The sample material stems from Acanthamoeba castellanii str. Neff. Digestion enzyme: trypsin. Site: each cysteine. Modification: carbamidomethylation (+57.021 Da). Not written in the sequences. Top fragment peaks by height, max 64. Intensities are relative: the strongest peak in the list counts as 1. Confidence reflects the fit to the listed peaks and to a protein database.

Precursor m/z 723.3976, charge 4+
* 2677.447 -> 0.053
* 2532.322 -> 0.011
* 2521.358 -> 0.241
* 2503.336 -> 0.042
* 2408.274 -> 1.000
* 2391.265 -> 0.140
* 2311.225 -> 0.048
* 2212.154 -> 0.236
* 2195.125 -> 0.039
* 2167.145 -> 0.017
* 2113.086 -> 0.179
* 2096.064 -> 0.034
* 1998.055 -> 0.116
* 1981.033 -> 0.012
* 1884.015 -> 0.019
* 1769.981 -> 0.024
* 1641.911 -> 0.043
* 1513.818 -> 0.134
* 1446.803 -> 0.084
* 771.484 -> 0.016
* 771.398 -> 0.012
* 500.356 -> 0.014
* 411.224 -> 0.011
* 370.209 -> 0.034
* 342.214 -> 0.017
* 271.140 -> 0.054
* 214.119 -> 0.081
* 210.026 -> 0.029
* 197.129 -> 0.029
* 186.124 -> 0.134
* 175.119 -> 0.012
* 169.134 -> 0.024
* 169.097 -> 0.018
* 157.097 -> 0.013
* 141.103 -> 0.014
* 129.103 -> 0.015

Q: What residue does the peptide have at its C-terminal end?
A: Residue: arginine (R).

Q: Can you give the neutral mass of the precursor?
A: Computed: 2889.561 Da. Method: (m/z − 1.00728) × 4.

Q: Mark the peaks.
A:
175.119  y1
500.356  y4
771.484  y6
1513.818  y13
1641.911  y14
1769.981  y15
1884.015  y16
1998.055  y17
2113.086  y18
2212.154  y19
2311.225  y20
2408.274  y21
2521.358  y22
2677.447  y24
214.119  b2
271.140  b3
370.209  b4
1981.033  y17-NH3
2096.064  y18-NH3
2195.125  y19-NH3
2391.265  y21-NH3
2503.336  y22-H2O
186.124  a2
342.214  a4
129.103  internal-VG-CO
157.097  internal-VG
169.134  internal-PV-CO
197.129  internal-PV
411.224  internal-PVVD

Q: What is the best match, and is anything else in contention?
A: NVGVLPVVDNNQKPCGIVTDRDIVLR
Certainty: 0.99
Also possible: nothing close

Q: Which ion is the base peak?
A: The m/z 2408.274 peak is y21, meaning the last 21 residues (PVVDNNQKPCGIVTDRDIVLR), charge 1+.